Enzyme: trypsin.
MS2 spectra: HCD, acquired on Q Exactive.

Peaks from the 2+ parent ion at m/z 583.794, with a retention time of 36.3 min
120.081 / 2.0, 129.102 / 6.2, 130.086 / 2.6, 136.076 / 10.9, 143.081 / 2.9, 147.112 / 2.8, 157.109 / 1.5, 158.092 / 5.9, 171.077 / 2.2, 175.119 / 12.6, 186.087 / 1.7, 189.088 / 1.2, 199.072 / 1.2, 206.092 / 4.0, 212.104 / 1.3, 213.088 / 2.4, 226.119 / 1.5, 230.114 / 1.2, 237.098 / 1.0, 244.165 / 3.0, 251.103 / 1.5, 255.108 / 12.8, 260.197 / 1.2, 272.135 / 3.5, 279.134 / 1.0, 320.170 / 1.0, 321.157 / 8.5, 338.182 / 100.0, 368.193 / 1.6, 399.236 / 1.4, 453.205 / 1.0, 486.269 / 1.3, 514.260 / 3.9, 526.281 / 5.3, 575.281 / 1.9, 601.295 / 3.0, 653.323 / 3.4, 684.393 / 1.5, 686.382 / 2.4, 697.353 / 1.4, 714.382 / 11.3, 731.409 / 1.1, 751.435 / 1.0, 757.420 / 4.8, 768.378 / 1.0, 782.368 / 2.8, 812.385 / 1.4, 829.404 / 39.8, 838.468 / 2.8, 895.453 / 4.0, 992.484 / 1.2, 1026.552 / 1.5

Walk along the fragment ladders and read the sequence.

The precursor is at m/z 583.794, its charge is 2+, and its neutral mass is 1165.573 Da.

The y ions, taken from the C-terminus, build up from water plus a proton (19.018):
y1 175.119: +156.101 = R
y2 338.182: +163.063 = Y
y3 453.205: +115.023 = D
y5 653.323: +200.118 = a gap that could be L/I + S, or T + V
y6 782.368: +129.045 = E
y7 895.453: +113.085 = L/I
Final y -> MH+: 271.13 = a gap that could be D + R

The b ladder begins at 1.007 (a proton) and is read from the N-terminus:
b2 272.135: +271.128 = a gap that could be D + R
b4 514.260: +242.125 = a gap that could be E + L/I, or K + N
b5 601.295: +87.035 = S
b6 714.382: +113.087 = L/I
b7 829.404: +115.022 = D
Interval from the last b ion to the full peptide (MH+ less H2O): 319.17 = a gap that could be R + Y

What the steps support is <gap 271.128>LESLDYR; they leave the rest open. L is written for L/I.

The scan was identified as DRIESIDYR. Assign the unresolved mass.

The gap of 271.128 is DR, calculated 271.128.
Total: 1165.573 Da calculated, 1165.573 Da from the precursor.

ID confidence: high
Peak identities: 136.076 [immonium Y]; 157.109 [y1-H2O]; 158.092 [y1-NH3]; 175.119 [y1]; 255.108 [b2-NH3]; 272.135 [b2]; 320.170 [y2-H2O]; 321.157 [y2-NH3]; 338.182 [y2]; 368.193 [b3-NH3]; 399.236 [RIE internal]; 453.205 [y3]; 486.269 [a4]; 514.260 [b4]; 526.281 [y8^2]; 575.281 [parent-NH3^2]; 601.295 [b5]; 653.323 [y5]; 686.382 [a6]; 697.353 [b6-NH3]; 714.382 [b6]; 782.368 [y6]; 812.385 [b7-NH3]; 829.404 [b7]; 895.453 [y7]